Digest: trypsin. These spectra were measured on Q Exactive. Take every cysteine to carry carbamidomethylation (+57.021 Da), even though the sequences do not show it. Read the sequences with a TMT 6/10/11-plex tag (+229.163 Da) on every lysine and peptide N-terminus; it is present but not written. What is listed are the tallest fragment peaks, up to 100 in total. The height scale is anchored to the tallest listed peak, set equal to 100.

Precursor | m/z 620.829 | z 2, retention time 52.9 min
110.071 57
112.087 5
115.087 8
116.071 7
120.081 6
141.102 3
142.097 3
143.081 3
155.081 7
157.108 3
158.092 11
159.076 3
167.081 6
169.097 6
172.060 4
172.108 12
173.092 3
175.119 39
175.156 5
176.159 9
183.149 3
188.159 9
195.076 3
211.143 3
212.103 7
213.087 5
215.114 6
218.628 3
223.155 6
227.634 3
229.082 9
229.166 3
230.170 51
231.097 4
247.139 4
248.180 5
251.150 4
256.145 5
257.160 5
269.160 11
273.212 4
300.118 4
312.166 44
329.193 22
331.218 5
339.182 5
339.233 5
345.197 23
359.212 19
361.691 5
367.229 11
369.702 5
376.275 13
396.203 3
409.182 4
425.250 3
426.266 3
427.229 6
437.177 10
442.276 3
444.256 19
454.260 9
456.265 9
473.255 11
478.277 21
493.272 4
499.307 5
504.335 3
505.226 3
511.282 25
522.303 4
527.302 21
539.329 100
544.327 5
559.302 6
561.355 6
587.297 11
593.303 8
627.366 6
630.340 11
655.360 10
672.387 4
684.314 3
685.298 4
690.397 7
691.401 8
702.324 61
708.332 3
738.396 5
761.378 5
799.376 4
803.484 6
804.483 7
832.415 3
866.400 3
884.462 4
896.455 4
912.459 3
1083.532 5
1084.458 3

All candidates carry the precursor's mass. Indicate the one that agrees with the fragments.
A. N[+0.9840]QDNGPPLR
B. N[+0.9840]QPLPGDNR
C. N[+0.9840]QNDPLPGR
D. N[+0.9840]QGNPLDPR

Option C: N[+0.9840]QNDPLPGR.

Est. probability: 0.99
Annotated peaks:
- R-NH3 immonium, 112.087
- y1-H2O, 157.108
- y1-NH3, 158.092
- y1, 175.119
- y2-NH3, 215.114
- tag ion, 230.170
- y3-NH3, 312.166
- y3, 329.193
- b1, 345.197
- y4-NH3, 425.250
- y4, 442.276
- b2, 473.255
- y5-NH3, 522.303
- y5, 539.329
- a3, 559.302
- b3, 587.297
- b4-H2O, 684.314
- b4-NH3, 685.298
- b4, 702.324
- b5, 799.376
- a6, 884.462
- y8, 896.455
- b6, 912.459